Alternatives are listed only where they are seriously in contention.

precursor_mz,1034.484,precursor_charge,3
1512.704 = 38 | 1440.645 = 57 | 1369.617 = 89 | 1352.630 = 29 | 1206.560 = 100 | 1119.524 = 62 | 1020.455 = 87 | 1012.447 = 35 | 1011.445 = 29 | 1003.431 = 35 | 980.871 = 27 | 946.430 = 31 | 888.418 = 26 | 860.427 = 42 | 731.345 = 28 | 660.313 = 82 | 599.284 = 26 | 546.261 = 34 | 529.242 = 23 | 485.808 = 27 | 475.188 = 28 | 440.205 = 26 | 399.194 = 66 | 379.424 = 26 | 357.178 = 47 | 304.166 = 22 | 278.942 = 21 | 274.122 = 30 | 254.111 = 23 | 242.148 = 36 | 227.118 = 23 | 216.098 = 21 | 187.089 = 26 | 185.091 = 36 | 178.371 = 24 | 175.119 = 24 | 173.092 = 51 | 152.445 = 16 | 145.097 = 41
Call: TATTTC(+57.02)LLELQDNEAAYSVC(+57.02)TVNFHDK, probability 0.90
Chemical formula: C131H205N35O48S2; Monoisotopic mass: 3100.4118 Da; Matched intensity: 61%; Cleavages seen: 10 of 26; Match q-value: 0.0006
Fragment matches: 145.097 = a2, 173.092 = b2, 242.148 = int. LQ, 274.122 = int. C(+57.02)L, 357.178 = b4-H2O, 399.194 = y3, 529.242 = y4-NH3, 546.261 = y4, 660.313 = y5, 731.345 = b7-H2O, 860.427 = y7, 1003.431 = y8-NH3, 1020.455 = y8, 1119.524 = y9, 1206.560 = y10, 1369.617 = y11, 1440.645 = y12

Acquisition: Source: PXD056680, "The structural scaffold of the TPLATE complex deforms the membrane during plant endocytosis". The sample under study is from Arabidopsis thaliana. Digestion enzyme: trypsin.